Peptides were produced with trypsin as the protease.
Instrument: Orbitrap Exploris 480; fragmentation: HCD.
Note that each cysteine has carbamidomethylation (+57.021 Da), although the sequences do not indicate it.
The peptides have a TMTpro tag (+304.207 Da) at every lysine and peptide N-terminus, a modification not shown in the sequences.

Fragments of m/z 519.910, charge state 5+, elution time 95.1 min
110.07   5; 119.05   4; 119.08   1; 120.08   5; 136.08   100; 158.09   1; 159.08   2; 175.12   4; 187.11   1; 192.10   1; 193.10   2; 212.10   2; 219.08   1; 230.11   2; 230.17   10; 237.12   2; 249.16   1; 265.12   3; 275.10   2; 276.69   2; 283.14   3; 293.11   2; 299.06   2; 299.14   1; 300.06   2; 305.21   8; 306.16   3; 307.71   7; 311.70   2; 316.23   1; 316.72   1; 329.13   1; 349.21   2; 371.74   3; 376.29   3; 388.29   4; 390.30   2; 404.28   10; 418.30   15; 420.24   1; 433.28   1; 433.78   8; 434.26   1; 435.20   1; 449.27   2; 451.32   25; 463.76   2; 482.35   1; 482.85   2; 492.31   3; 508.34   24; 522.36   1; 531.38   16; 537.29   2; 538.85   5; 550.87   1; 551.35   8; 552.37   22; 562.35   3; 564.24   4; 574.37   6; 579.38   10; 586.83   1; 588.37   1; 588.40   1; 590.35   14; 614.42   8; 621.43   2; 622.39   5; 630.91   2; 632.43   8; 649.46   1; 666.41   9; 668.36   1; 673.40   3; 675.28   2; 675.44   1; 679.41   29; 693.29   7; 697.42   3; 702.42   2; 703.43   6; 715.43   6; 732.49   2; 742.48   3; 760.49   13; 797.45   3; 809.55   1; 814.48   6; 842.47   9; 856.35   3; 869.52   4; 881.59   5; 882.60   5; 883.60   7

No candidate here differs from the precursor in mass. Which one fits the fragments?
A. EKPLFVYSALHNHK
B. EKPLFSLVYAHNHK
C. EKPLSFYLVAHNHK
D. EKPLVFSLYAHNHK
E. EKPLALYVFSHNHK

The answer is EKPLALYVFSHNHK, option E. b and y ions that find a matching peak: 7 for A, 9 for B, 7 for C, 8 for D and 12 for E.

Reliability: secure, 99%
Peak labels: 110.07 [H immonium], 120.08 [F immonium], 136.08 [Y immonium], 305.21 [tag ion], 420.24 [y4++], 433.78 [b2++], 434.26 [b1+], 451.32 [y1+], 463.76 [y5++], 537.29 [y6++], 538.85 [b4++], 574.37 [b5++], 586.83 [y7++], 630.91 [b6++], 668.36 [y8++], 702.42 [y3+]
Likely interfering peptide: LGDLYEEEMR (3+, m/z 520.26): 175.12 [y1+], 306.16 [y2+], 435.20 [y3+], 564.24 [y4+], 590.35 [b3+], 693.29 [y5+], 703.43 [b4+], 856.35 [y6+]